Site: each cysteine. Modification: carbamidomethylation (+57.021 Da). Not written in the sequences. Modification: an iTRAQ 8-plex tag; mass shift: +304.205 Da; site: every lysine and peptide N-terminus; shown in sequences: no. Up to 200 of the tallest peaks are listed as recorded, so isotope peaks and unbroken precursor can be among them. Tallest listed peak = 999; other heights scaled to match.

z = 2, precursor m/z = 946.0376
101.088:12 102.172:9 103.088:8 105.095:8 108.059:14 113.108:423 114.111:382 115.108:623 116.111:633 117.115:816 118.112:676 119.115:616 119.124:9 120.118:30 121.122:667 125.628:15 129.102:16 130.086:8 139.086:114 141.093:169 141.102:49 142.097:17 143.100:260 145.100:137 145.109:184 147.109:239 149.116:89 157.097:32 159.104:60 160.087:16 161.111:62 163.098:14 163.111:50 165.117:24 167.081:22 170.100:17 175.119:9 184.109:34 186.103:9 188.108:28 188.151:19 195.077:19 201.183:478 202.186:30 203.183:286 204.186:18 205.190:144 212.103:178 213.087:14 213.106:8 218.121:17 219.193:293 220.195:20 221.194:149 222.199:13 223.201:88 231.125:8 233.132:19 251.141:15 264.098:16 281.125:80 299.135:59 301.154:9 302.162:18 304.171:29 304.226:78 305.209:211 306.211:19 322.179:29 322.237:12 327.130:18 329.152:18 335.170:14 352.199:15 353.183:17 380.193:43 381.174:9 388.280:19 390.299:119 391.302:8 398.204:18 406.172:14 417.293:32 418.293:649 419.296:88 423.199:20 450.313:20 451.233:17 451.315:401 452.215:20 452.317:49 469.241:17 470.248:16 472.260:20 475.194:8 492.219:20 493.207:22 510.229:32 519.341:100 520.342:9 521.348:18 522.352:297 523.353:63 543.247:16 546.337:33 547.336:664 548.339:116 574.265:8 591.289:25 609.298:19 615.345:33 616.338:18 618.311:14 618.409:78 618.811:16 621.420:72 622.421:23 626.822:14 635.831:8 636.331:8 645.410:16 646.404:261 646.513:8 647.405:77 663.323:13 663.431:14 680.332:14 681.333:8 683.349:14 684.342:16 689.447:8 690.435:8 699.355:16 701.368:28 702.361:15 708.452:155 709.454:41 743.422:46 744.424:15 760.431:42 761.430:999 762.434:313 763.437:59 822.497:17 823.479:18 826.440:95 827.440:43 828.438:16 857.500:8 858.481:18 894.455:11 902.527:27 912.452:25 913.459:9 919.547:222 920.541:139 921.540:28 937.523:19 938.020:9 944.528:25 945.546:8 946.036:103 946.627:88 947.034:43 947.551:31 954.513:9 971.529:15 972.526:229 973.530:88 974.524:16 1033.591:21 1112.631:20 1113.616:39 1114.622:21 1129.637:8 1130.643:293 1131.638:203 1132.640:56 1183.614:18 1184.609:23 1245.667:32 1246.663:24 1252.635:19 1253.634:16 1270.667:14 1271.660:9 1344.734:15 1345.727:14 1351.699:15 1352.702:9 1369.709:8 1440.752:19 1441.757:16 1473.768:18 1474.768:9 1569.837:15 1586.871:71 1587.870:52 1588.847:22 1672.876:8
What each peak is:
* 451.315 = y1 +K
* 522.352 = y2 +A
* 621.420 = y3 +V
* 708.452 = y4 +S
* 1344.734 = y10
* 1473.768 = y11 +E
* 418.293 = b1 +I
* 547.336 = b2 +E
* 1183.614 = b8
* 1369.709 = b10 +SV
* 1440.752 = b11 +A
* 690.435 = y4-H2O
* 1252.635 = b9-H2O
* 1351.699 = b10-H2O
* 390.299 = a1
* 519.341 = a2
* 937.523 = precursor-NH3++
* 946.036 = precursor++
* 305.209 = tag ion
* 113.108 = reporter ion
* 114.111 = reporter ion
* 115.108 = reporter ion
* 116.111 = reporter ion
* 117.115 = reporter ion
* 118.112 = reporter ion
* 119.115 = reporter ion
* 120.118 = reporter ion
* 121.122 = reporter ion
* 306.211 = tag ion iso1
* 391.302 = a1 iso1
* 419.296 = b1 iso1
* 452.317 = y1 iso1
* 520.342 = a2 iso1
* 523.353 = y2 iso1
* 548.339 = b2 iso1
* 622.421 = y3 iso1
* 709.454 = y4 iso1
* 938.020 = precursor-NH3++ iso1
* 1184.609 = b8 iso1
* 1253.634 = b9-H2O iso1
* 1345.727 = y10 iso1
* 1352.702 = b10-H2O iso1
* 1441.757 = b11 iso1
* 1474.768 = y11 iso1
Candidate: IESGYETVSVAK, near certain
Modifications: only the fixed ones | Calculated mass: 1890.0560 Da | Matched intensity: 49% | Bond coverage: 6 of 11 | Observed mass: 1890.061 Da | Cleavage: one end was not made by the enzyme

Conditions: Species sampled: Microcystis aeruginosa. Sample conditions: strain: FACHB-905; material: cells; medium: BG-11 with varied phosphorus; time: 7 days; mixed conditions: phosphorus 5.4 mg/L (2 replicates), 0.054 mg/L (3 replicates), 0 mg/L (3 replicates); fraction: SCX fraction 5. Proteolytic enzyme: trypsin. The spectra come from Q Exactive HF, and fragmentation was by HCD.